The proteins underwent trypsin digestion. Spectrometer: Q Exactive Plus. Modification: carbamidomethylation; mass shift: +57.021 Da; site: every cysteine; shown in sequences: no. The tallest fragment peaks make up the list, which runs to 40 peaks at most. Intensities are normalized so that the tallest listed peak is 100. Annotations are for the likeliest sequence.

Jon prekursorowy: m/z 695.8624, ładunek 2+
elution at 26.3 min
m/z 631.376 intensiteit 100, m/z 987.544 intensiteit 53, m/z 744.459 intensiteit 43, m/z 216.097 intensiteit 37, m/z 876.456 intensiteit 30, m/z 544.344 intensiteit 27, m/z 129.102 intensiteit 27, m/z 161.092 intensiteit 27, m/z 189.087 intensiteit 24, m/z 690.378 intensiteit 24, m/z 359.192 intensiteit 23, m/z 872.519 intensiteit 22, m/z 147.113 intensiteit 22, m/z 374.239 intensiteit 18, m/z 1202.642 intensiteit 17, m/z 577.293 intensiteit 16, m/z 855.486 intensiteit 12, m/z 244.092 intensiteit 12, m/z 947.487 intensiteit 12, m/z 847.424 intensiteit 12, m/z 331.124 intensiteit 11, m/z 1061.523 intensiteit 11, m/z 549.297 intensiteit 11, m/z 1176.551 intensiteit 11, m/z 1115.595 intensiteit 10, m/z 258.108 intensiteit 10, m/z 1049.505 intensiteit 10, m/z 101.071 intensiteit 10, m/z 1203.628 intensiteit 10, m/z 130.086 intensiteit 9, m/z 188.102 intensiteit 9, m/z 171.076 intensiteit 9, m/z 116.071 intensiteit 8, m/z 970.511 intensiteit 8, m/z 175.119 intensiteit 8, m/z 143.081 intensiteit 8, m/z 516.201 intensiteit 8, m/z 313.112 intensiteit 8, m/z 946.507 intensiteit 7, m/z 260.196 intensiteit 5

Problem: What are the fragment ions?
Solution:
101.071 → imm(Q)
129.102 → y1-H2O
130.086 → y1-NH3
147.113 → y1
161.092 → a2
171.076 → b2-H2O
188.102 → internal SQ-CO
189.087 → b2
216.097 → internal SQ
244.092 → internal QD
258.108 → b3-H2O
260.196 → y2
313.112 → internal SQD-H2O
331.124 → internal SQD
374.239 → y3
544.344 → y5
549.297 → y10-H2O++
631.376 → y6
744.459 → y7
855.486 → y8-NH3
872.519 → y8
970.511 → y9-NH3
987.544 → y9
1115.595 → y10
1202.642 → y11

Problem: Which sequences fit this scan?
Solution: TSSQDQISGLNLK
Match confidence: almost certain
Next best: none close